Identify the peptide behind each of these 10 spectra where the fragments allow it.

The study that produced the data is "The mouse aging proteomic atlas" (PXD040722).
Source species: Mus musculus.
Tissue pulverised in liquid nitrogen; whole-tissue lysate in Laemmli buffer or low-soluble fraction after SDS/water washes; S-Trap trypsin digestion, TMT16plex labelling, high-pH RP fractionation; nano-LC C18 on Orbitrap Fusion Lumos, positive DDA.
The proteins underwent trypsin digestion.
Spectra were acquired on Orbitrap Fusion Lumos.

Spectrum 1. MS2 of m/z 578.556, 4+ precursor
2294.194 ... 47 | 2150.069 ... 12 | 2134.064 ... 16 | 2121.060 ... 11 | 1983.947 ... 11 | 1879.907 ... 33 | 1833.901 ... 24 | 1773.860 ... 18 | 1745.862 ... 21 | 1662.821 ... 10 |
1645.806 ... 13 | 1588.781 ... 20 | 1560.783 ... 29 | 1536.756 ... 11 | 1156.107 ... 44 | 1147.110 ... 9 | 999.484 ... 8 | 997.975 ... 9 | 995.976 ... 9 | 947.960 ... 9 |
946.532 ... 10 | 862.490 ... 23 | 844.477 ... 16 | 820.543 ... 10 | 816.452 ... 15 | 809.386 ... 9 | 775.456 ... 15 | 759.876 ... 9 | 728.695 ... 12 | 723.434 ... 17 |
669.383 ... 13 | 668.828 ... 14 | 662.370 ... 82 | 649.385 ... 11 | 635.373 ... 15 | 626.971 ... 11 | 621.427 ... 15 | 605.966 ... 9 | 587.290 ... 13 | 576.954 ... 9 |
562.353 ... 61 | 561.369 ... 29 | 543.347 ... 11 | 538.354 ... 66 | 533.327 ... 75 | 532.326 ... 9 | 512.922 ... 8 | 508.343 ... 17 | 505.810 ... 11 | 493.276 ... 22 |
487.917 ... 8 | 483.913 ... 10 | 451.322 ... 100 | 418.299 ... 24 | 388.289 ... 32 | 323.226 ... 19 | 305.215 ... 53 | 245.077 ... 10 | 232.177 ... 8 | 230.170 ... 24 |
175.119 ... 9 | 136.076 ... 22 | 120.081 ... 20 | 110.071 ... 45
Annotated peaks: {"y1": 451.322, "y2": 538.354, "y4": 723.434, "y8^2+": 587.290, "y9^2+": 668.828, "y11": 1536.756, "b1": 418.299, "b2": 533.327, "b3": 662.370, "b4": 775.456, "b5": 862.490, "b11": 1588.781, "b12": 1645.806, "b13": 1773.860, "y3-17": 649.385, "y11-18^2+": 759.876, "b5-18": 844.477, "a11": 1560.783, "a13": 1745.862, "prec^2+": 1156.107, "immonium Y": 136.076, "cleaved tag": 305.215}
Top candidate: (tmtpro)-IDELSLYSVPEGQSK(tmtpro) with a calcium ion in place of two protons (+37.947 Da); the site is not settled
Reliability: highly likely
Taxon: Mus musculus

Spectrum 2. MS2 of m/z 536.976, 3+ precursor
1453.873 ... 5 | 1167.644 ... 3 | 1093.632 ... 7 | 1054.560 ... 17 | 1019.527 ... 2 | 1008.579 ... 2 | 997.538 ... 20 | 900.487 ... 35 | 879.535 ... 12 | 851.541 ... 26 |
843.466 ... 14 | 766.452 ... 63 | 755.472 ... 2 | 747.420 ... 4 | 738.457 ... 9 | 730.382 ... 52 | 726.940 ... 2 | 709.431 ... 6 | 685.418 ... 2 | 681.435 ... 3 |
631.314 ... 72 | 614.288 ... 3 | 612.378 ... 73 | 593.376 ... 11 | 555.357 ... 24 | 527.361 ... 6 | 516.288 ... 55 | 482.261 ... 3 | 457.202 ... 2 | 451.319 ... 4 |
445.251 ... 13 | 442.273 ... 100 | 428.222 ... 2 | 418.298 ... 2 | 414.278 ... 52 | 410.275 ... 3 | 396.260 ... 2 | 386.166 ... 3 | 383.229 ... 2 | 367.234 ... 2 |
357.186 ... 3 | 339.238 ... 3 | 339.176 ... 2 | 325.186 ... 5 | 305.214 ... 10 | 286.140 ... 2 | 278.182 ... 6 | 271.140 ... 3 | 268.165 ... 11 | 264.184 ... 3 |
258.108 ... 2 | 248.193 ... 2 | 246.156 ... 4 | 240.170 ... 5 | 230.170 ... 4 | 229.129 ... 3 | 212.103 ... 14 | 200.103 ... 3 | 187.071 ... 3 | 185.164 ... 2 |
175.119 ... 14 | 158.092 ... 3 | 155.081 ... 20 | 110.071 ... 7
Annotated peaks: {"y1": 175.119, "y2": 246.156, "y4": 445.251, "y5": 516.288, "y6": 631.314, "y7": 730.382, "y8": 843.466, "y9": 900.487, "y10": 997.538, "y11": 1054.560, "y12": 1167.644, "b1": 442.273, "b2": 555.357, "b2^2+": 278.182, "b3": 612.378, "b4": 709.431, "b5": 766.452, "b6": 879.535, "b8": 1093.632, "y1-17": 158.092, "y2-17": 229.129, "y3-17": 357.186, "y4-17": 428.222, "y6-17": 614.288, "a1": 414.278, "a2": 527.361, "a4": 681.435, "a5": 738.457, "a6": 851.541, "GP internal": 155.081, "DA internal": 187.071, "AQ internal": 200.103, "GPG internal": 212.103, "DAA internal": 258.108, "LGP internal": 268.165, "AAQ internal": 271.140, "VDA internal": 286.140, "LGPG internal": 325.186, "PGLV internal": 367.234, "DAAQ internal": 386.166, "PGLVD internal": 482.261, "immonium H": 110.071, "cleaved tag": 305.214}
Top candidate: (tmtpro)-HLGPGLVDAAQAR
Reliability: almost certain
Mods: a TMTpro tag on the N-terminus
Matched intensity: 92%
Bonds covered: 11 of 12

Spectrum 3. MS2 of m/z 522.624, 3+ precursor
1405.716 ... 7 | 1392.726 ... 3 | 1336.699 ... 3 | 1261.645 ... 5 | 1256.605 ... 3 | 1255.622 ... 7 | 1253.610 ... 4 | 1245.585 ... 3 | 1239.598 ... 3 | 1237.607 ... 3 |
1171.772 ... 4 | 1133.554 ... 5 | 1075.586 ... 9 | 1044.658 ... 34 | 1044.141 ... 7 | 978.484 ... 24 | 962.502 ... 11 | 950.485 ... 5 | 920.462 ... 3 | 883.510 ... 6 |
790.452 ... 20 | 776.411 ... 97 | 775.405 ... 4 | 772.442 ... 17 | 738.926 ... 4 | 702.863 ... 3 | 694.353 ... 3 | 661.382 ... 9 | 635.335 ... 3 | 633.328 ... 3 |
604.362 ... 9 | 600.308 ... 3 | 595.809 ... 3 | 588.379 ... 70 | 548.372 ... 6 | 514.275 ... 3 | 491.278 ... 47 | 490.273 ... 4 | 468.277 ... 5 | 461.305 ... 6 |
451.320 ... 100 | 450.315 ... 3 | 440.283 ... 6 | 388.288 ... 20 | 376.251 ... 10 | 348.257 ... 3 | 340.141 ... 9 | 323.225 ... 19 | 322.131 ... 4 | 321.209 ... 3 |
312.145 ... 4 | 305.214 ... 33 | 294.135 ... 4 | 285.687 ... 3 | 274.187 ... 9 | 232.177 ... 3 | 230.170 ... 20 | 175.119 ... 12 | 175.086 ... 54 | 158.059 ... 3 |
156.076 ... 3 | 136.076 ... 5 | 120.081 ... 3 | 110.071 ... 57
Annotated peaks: {"y1": 451.320, "y2": 588.379, "y3": 790.452, "y5": 962.502, "y6": 1075.586, "y7^2+": 595.809, "b1": 376.251, "b2": 491.278, "b3": 604.362, "b4": 661.382, "b5": 776.411, "b6": 978.484, "y3-18": 772.442, "a1": 348.257, "a6": 950.485, "W(ox)H-28 internal": 312.145, "W(ox)H internal": 340.141, "immonium H": 110.071, "cleaved tag": 305.214}
Top candidate: (tmtpro)-ADLGDW(ox)HK(tmtpro)
Reliability: more likely than not

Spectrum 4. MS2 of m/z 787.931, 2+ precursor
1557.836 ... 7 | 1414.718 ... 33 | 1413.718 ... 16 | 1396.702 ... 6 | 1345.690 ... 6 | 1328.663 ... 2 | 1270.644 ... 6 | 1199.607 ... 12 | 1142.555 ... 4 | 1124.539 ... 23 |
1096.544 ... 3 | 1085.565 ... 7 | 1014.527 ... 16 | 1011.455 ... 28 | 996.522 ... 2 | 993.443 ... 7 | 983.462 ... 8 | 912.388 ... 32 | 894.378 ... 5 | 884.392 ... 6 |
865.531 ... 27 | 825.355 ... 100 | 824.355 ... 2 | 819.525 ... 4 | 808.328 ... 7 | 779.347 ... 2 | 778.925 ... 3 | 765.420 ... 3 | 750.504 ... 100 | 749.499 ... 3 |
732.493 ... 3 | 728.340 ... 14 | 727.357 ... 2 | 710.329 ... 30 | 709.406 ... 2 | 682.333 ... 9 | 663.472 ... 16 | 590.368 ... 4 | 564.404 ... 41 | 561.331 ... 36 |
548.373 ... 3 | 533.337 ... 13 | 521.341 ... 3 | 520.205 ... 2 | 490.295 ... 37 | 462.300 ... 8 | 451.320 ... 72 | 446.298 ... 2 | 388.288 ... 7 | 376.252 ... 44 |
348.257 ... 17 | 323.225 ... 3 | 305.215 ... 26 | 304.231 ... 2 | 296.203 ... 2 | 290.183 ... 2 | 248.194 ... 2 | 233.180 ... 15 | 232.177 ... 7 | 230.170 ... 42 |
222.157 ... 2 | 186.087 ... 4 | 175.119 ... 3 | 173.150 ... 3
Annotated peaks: {"y1": 451.320, "y2": 564.404, "y3": 663.472, "y4": 750.504, "y5": 865.531, "y6": 1014.527, "y7": 1085.565, "y8": 1199.607, "b1": 376.252, "b2": 490.295, "b3": 561.331, "b4": 710.329, "b5": 825.355, "b6": 912.388, "b7": 1011.455, "b8": 1124.539, "y4-18": 732.493, "y6-18": 996.522, "b5-17": 808.328, "b6-18": 894.378, "b7-18": 993.443, "a1": 348.257, "a2": 462.300, "a3": 533.337, "a4": 682.333, "a6": 884.392, "a7": 983.462, "a8": 1096.544, "prec-18^2+": 778.925, "NA internal": 186.087, "cleaved tag": 305.215}
Top candidate: [+304.2071]-ANAC[+45.9877]N[+0.9840]SVIK[+304.2071]
Reliability: highly likely
Taxon: Mus musculus

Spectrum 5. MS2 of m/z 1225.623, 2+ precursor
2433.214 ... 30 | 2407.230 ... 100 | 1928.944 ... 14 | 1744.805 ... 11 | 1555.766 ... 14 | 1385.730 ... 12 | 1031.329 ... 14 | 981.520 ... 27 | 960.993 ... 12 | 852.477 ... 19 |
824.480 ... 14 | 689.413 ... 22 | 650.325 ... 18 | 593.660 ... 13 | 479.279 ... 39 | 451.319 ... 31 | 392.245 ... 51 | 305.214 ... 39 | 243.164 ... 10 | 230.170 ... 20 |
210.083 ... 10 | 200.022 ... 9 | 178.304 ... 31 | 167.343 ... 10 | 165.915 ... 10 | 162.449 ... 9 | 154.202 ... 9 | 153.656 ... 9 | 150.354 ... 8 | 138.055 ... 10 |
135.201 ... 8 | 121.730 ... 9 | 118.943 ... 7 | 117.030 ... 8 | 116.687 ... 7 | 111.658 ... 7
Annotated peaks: {"y5": 650.325, "b1": 392.245, "b2": 479.279, "b4": 689.413, "b5": 852.477, "b6": 981.520, "b9": 1385.730, "a5": 824.480, "cleaved tag": 305.214}
Top candidate: (tmtpro)-SSPLYEYIQEQ(deam)RSQYRP via the M+1 peak
Reliability: about even
Could also be: (tmtpro)-SSPLYEYIQ(deam)EQRSQYRP via the M+1 peak [less likely]; (tmtpro)-SSPLYEYIQEQRSQ(deam)YRP via the M+1 peak [less likely]

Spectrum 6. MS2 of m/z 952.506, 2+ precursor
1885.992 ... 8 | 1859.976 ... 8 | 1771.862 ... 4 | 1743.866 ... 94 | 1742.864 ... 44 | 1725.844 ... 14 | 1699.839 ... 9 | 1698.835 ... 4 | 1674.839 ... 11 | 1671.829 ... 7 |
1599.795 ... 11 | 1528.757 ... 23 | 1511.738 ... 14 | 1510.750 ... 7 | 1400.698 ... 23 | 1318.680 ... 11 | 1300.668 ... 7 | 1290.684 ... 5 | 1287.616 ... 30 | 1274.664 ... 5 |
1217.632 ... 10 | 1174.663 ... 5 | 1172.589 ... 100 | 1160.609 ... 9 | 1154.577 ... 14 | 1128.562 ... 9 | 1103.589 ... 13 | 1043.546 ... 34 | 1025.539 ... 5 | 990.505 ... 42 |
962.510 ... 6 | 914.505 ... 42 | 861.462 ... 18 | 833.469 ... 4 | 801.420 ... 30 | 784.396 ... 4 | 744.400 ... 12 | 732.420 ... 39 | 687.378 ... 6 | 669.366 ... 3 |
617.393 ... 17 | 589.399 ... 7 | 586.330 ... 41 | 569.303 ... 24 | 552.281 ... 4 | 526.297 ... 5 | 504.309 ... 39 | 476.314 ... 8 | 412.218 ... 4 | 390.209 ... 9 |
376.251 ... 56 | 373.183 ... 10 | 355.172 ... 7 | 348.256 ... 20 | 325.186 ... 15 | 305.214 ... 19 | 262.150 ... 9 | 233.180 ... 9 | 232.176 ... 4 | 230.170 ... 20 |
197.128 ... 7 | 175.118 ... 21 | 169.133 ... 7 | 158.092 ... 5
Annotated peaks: {"y1": 175.118, "y2": 262.150, "y3": 390.209, "y5": 586.330, "y6": 687.378, "y7": 744.400, "y8": 801.420, "y9": 914.505, "y10": 1043.546, "y11": 1172.589, "y12": 1287.616, "y13": 1400.698, "y14": 1528.757, "b1": 376.251, "b2": 504.309, "b3": 617.393, "b4": 732.420, "b5": 861.462, "b6": 990.505, "b7": 1103.589, "b8": 1160.609, "b9": 1217.632, "b10": 1318.680, "y1-17": 158.092, "y3-17": 373.183, "y5-17": 569.303, "y6-18": 669.366, "y8-17": 784.396, "y10-18": 1025.539, "y11-18": 1154.577, "y14-18": 1510.750, "y14-17": 1511.738, "b10-18": 1300.668, "a1": 348.256, "a2": 476.314, "a3": 589.399, "a5": 833.469, "a6": 962.510, "a10": 1290.684, "PV-28 internal": 169.133, "PV internal": 197.128, "PVQ internal": 325.186, "PVQS internal": 412.218, "cleaved tag": 305.214}
Top candidate: (tmtpro)-AQLDEELGGTPVQSR
Reliability: almost certain
Mods: a TMTpro tag on the N-terminus
Matched intensity: 75%
Bonds covered: 13 of 14
Taxon: Mus musculus

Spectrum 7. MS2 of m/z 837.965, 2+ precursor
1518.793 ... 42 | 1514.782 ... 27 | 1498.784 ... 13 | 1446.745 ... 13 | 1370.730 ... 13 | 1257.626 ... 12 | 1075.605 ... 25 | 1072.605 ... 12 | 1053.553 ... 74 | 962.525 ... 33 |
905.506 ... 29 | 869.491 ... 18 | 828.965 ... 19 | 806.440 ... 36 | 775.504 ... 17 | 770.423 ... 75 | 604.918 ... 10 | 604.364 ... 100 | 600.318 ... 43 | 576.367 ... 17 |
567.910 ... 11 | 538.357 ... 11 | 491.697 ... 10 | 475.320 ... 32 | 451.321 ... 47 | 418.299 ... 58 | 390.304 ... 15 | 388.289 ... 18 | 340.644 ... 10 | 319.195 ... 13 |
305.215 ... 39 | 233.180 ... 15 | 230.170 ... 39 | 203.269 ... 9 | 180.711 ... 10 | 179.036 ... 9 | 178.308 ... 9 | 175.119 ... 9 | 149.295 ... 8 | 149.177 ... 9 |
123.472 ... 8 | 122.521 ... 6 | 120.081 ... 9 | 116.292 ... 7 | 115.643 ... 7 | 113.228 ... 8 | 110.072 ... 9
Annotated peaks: {"y1": 451.321, "y2": 600.318, "y4": 770.423, "y5": 869.491, "y8": 1257.626, "b1": 418.299, "b2": 475.320, "b3": 604.364, "b4": 806.440, "b5": 905.506, "b6": 962.525, "b7": 1075.605, "a1": 390.304, "a3": 576.367, "prec-18^2+": 828.965, "cleaved tag": 305.215}
Top candidate: [+304.2071]-LGEW[+15.9949]VGLC[+45.9877]K[+304.2071]
Reliability: about even

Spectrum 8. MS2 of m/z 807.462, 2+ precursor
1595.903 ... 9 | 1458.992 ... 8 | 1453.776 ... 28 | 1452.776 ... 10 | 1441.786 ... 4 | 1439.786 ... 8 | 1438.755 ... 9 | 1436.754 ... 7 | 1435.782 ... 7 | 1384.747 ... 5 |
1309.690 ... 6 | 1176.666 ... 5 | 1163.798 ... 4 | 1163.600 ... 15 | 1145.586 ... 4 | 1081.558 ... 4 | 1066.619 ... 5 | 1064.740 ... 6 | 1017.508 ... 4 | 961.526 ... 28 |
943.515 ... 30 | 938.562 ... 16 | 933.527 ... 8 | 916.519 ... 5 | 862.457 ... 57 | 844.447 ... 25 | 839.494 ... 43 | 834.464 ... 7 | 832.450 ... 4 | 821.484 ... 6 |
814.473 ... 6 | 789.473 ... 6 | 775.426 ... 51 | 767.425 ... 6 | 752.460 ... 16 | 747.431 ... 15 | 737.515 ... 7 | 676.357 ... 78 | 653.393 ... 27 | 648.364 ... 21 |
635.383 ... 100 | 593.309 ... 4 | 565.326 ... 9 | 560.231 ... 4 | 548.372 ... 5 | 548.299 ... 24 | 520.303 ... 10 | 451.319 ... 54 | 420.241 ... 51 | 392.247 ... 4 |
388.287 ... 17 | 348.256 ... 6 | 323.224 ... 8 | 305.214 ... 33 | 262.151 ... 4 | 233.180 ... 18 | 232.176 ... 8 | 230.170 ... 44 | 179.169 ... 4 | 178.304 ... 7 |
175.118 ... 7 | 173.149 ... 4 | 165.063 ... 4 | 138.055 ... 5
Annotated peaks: {"y1": 451.319, "y2": 653.393, "y3": 752.460, "y4": 839.494, "y5": 938.562, "y6": 1066.619, "b1": 420.241, "b2": 548.299, "b3": 676.357, "b4": 775.426, "b5": 862.457, "b6": 961.526, "b7": 1163.600, "y2-18": 635.383, "y4-18": 821.484, "y7-18": 1176.666, "b5-18": 844.447, "b6-18": 943.515, "b7-18": 1145.586, "a1": 392.247, "a2": 520.303, "a3": 648.364, "a4": 747.431, "a5": 834.464, "a6": 933.527, "cleaved tag": 305.214}
Top candidate: (tmtpro)-DQQVSVW(ox)K(tmtpro)
Reliability: highly likely
Mods: a TMTpro tag on the N-terminus, oxidation on W7 and a TMTpro tag on K8
Matched intensity: 70%
Bonds covered: 7 of 7
Taxon: Mus musculus

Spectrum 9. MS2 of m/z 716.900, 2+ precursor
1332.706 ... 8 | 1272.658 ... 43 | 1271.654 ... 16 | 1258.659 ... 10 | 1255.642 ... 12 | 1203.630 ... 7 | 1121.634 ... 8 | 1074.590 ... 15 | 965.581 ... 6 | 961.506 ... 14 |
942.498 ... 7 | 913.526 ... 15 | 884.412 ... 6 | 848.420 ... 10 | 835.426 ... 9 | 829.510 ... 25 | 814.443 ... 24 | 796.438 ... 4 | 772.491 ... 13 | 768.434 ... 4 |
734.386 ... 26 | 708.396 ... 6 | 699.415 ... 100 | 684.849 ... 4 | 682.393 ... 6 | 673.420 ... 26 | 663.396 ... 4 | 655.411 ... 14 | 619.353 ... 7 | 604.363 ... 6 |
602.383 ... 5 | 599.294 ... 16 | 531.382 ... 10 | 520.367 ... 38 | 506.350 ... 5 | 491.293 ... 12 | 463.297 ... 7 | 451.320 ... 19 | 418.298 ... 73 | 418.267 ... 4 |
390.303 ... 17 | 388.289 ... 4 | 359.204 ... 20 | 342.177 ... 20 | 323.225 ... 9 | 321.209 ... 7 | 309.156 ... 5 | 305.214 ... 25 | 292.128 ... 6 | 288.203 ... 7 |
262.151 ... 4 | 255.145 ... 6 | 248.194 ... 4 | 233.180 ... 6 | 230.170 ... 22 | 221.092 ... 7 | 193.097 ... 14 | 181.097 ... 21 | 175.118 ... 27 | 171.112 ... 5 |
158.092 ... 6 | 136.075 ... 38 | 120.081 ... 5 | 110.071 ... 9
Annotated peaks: {"y1": 175.118, "y2": 262.151, "y3": 359.204, "y6": 699.415, "y7": 814.443, "y8": 942.498, "b1": 491.293, "b2": 619.353, "b3": 734.386, "b4": 848.420, "b5": 961.506, "b6": 1074.590, "b8": 1258.659, "y1-17": 158.092, "y3-17": 342.177, "y6-17": 682.393, "y7-18": 796.438, "a1": 463.297, "cleaved tag": 305.214}
Top candidate: (tmtpro)-WQN(deam)NLLPSR
Reliability: almost certain
Mods: a TMTpro tag on the N-terminus and deamidation on N3
Matched intensity: 37%
Bonds covered: 8 of 8
Taxon: Mus musculus

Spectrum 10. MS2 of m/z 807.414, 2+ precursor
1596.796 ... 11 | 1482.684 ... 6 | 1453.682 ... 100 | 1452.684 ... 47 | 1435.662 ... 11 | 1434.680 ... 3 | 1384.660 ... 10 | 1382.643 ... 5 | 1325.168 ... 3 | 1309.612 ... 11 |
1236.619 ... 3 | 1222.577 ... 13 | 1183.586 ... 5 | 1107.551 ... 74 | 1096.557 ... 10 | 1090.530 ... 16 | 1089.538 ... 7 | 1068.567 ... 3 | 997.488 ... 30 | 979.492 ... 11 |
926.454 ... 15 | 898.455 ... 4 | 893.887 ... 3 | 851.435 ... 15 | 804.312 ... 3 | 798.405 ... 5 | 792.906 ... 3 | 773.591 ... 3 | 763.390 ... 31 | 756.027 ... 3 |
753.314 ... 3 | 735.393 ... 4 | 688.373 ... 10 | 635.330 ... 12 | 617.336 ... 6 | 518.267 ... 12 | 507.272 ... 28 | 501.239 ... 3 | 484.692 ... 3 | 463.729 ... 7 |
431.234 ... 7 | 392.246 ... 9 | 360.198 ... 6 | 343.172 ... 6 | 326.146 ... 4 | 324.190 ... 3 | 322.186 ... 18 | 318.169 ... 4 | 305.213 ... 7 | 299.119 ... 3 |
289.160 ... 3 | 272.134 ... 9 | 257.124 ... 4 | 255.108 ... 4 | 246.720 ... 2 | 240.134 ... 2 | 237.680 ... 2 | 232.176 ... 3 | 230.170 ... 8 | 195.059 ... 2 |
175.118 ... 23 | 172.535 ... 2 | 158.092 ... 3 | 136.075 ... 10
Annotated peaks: {"y1": 175.118, "y2": 289.160, "y3": 360.198, "y4": 431.234, "y5": 518.267, "y6": 617.336, "y7": 688.373, "y8": 851.435, "y9": 979.492, "y10": 1107.551, "y11": 1222.577, "b1": 392.246, "b2": 507.272, "b3": 635.330, "b4": 763.390, "b5": 926.454, "b6": 997.488, "b7": 1096.557, "b8": 1183.586, "y1-17": 158.092, "y2-17": 272.134, "y3-17": 343.172, "y5-17": 501.239, "y10-18": 1089.538, "y10-17": 1090.530, "b9-18": 1236.619, "a4": 735.393, "a5": 898.455, "a7": 1068.567, "prec-18^2+": 798.405, "QQ internal": 257.124, "immonium Y": 136.075, "cleaved tag": 305.213}
Top candidate: (tmtpro)-SDQQYAVSAANR
Reliability: almost certain
Mods: a TMTpro tag on the N-terminus
Matched intensity: 58%
Bonds covered: 11 of 11
Taxon: Mus musculus